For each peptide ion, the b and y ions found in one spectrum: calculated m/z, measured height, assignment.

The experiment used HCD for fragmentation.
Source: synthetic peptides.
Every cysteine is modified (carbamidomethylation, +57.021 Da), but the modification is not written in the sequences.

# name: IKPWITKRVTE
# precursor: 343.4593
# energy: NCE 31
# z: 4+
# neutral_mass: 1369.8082
565.32 ... 1000 y9 2+; 733.42 ... 487 y6; 846.50 ... 454 y7; 516.80 ... 308 y8 2+
148.06 ... 250 y1; 632.37 ... 208 y5; 367.21 ... 190 y6 2+; 504.28 ... 157 y4
1032.58 ... 121 y8; 419.92 ... 119 y10 3+; 377.22 ... 117 y9 3+; 423.76 ... 109 y7 2+
249.11 ... 83 y2; 525.32 ... 72 b4; 242.19 ... 22 b2; 316.69 ... 19 y5 2+
341.89 ... 10 b8 3+

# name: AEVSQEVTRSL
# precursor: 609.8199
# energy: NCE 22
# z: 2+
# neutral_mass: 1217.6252
919.48 ... 1000 y8; 201.09 ... 896 b2; 500.76 ... 680 b9 2+; 509.78 ... 652 y9 2+
476.28 ... 604 y4; 704.39 ... 581 y6; 544.27 ... 506 b10 2+; 300.16 ... 500 b3
575.35 ... 476 y5; 219.13 ... 429 y2; 1018.55 ... 395 y9; 1000.51 ... 381 b9
832.45 ... 348 y7; 375.24 ... 328 y3; 644.29 ... 228 b6; 387.19 ... 212 b4
743.36 ... 203 b7; 515.25 ... 160 b5; 460.25 ... 126 y8 2+; 844.40 ... 106 b8
416.73 ... 73 y7 2+; 574.30 ... 58 y10 2+; 1087.54 ... 49 b10; 132.10 ... 38 y1
1147.60 ... 5 y10

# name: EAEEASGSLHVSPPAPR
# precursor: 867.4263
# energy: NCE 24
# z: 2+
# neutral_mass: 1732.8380
537.31 ... 1000 y5; 624.35 ... 776 y6; 1197.54 ... 612 b12; 1110.51 ... 483 b11
860.47 ... 391 y8; 723.41 ... 287 y7; 1011.44 ... 281 b10; 1204.64 ... 223 y12
702.87 ... 157 y14 2+; 767.39 ... 151 y15 2+; 272.17 ... 143 y2; 1117.61 ... 136 y11
1275.68 ... 103 y13; 973.56 ... 94 y9; 874.38 ... 91 b9; 1060.59 ... 90 y10
530.21 ... 53 b5; 802.90 ... 49 y16 2+; 602.83 ... 44 y12 2+; 559.31 ... 38 y11 2+
330.13 ... 37 b3; 638.34 ... 36 y13 2+; 440.26 ... 31 y4; 201.09 ... 25 b2

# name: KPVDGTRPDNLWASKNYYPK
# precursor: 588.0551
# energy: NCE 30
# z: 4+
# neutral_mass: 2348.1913
741.04 ... 1000 y19 3+; 244.17 ... 547 y2; 597.32 ... 368 b11 2+; 684.34 ... 199 y5
970.50 ... 189 y8; 899.46 ... 161 y7; 226.15 ... 154 b2; 725.88 ... 142 b13 2+
147.11 ... 137 y1; 769.39 ... 133 b14 2+; 690.36 ... 125 b12 2+; 708.69 ... 125 y18 3+
1012.99 ... 124 y17 2+; 540.78 ... 121 b10 2+; 637.32 ... 121 y16 3+; 570.29 ... 95 y4
578.79 ... 92 y9 2+; 450.23 ... 87 y7 2+; 675.67 ... 80 y17 3+; 407.23 ... 72 y3
598.32 ... 68 b6; 648.33 ... 67 b17 3+; 483.75 ... 66 b9 2+; 833.44 ... 56 b15 2+
485.75 ... 54 y8 2+; 1156.58 ... 53 y9; 735.04 ... 51 b19 3+; 440.25 ... 49 b4
702.68 ... 47 b18 3+; 1062.53 ... 45 y18 2+; 692.36 ... 43 y11 2+; 812.43 ... 42 y6
798.40 ... 35 y13 2+; 406.72 ... 33 y6 2+; 955.48 ... 32 y16 2+; 484.25 ... 31 b13 3+
635.33 ... 29 y10 2+; 377.71 ... 23 b7 2+; 593.98 ... 20 b16 3+; 325.22 ... 19 b3
460.57 ... 18 b12 3+

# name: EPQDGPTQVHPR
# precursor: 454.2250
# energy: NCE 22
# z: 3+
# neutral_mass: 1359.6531
446.24 ... 1000 y8 2+; 503.76 ... 887 y9 2+; 417.73 ... 346 y7 2+; 567.79 ... 233 y10 2+
272.17 ... 173 y2; 409.23 ... 102 y3; 508.30 ... 58 y4; 254.65 ... 57 y4 2+
636.36 ... 38 y5; 369.21 ... 24 y6 2+; 318.68 ... 20 y5 2+; 616.31 ... 14 y11 2+
175.12 ... 13 y1; 737.41 ... 12 y6

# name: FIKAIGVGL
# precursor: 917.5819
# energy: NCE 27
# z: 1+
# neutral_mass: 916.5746
729.47 ... 1000 b7; 460.29 ... 966 b4; 573.38 ... 746 b5; 657.43 ... 419 y7
630.40 ... 258 b6; 786.49 ... 177 b8; 389.25 ... 171 b3; 529.33 ... 118 y6

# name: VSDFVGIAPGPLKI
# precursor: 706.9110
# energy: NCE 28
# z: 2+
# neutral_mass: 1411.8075
865.55 ... 1000 y9; 624.41 ... 763 y6; 449.20 ... 483 b4; 695.45 ... 480 y7
964.62 ... 302 y10; 302.13 ... 279 b3; 548.27 ... 148 b5; 187.11 ... 104 b2
808.53 ... 97 y8; 260.20 ... 94 y2; 1226.71 ... 93 y12; 718.38 ... 81 b7
789.41 ... 75 b8; 1111.69 ... 72 y11; 605.29 ... 72 b6; 1313.75 ... 51 y13
527.36 ... 49 y5; 470.33 ... 47 y4; 1153.63 ... 14 b12; 482.81 ... 13 y10 2+
556.35 ... 10 y11 2+; 943.49 ... 7 b10; 373.28 ... 5 y3; 132.10 ... 5 y1
657.38 ... 3 y13 2+; 613.86 ... 3 y12 2+; 886.47 ... 3 b9

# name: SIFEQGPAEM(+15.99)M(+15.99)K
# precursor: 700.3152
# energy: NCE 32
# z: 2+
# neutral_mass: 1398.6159
795.34 ... 1000 y7; 201.12 ... 811 b2; 738.32 ... 499 y6; 441.18 ... 350 y3
348.19 ... 319 b3; 294.15 ... 299 y2; 147.11 ... 258 y1; 570.23 ... 219 y4
923.40 ... 156 y8; 1199.51 ... 129 y10; 462.20 ... 123 y8 2+; 477.23 ... 121 b4
641.26 ... 113 y5; 369.66 ... 104 y6 2+; 398.17 ... 47 y7 2+

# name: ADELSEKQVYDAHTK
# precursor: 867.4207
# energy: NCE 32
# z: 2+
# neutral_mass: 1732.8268
316.11 ... 1000 b3; 187.07 ... 504 b2; 456.26 ... 402 y4; 1305.64 ... 396 y11
961.47 ... 391 y8; 248.16 ... 391 y2; 1089.57 ... 389 y9; 734.35 ... 175 y6
833.42 ... 175 y7; 385.22 ... 173 y3; 1349.62 ... 152 b12; 901.43 ... 151 b8
571.28 ... 112 y5; 774.39 ... 106 y13 2+; 743.84 ... 102 b13 2+; 147.11 ... 99 y1

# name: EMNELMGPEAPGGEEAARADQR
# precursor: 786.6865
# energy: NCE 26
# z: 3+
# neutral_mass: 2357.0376
805.88 ... 1000 y16 2+; 871.40 ... 656 y17 2+; 777.37 ... 386 y15 2+; 927.94 ... 203 y18 2+
303.18 ... 142 y2; 628.80 ... 142 y12 2+; 664.32 ... 76 y13 2+; 617.26 ... 74 b5
504.18 ... 63 b4; 1049.48 ... 58 y20 2+; 992.46 ... 48 y19 2+; 375.13 ... 42 b3
748.30 ... 32 b6; 261.09 ... 25 b2; 805.32 ... 25 b7; 728.84 ... 10 y14 2+
175.12 ... 9 y1; 580.28 ... 8 y11 2+; 551.77 ... 5 y10 2+; 916.46 ... 3 y8

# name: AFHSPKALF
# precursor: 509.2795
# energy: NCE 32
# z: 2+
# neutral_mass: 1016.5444
166.09 ... 1000 y1; 400.23 ... 447 y7 2+; 356.17 ... 255 b3; 575.36 ... 208 y5
662.39 ... 205 y6; 739.39 ... 196 b7; 443.20 ... 156 b4; 799.45 ... 129 y7
370.20 ... 125 b7 2+; 279.17 ... 120 y2; 334.68 ... 110 b6 2+; 473.76 ... 106 y8 2+
219.11 ... 90 b2; 426.74 ... 78 b8 2+

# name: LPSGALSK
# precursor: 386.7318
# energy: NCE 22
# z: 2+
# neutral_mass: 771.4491
330.19 ... 1000 y7 2+; 659.37 ... 336 y7; 562.32 ... 225 y6; 211.14 ... 88 b2
147.11 ... 38 y1; 475.29 ... 21 y5; 355.20 ... 11 b4; 426.23 ... 11 b5
626.35 ... 10 b7; 234.14 ... 10 y2; 281.66 ... 8 y6 2+; 418.27 ... 8 y4
298.18 ... 6 b3; 347.23 ... 6 y3

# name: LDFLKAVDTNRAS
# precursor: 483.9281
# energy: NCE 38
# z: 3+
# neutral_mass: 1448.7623
833.41 ... 1000 y8; 548.28 ... 696 y5; 663.31 ... 486 y6; 762.37 ... 474 y7
229.12 ... 370 b2; 961.51 ... 342 y9; 481.26 ... 325 y9 2+; 447.23 ... 187 y4
376.19 ... 163 b3; 333.19 ... 73 y3; 1074.59 ... 54 y10; 537.80 ... 50 y10 2+
106.05 ... 38 y1; 668.85 ... 37 y12 2+; 611.33 ... 33 y11 2+; 688.40 ... 29 b6
177.09 ... 14 y2; 489.27 ... 11 b4; 274.64 ... 9 y5 2+; 617.37 ... 4 b5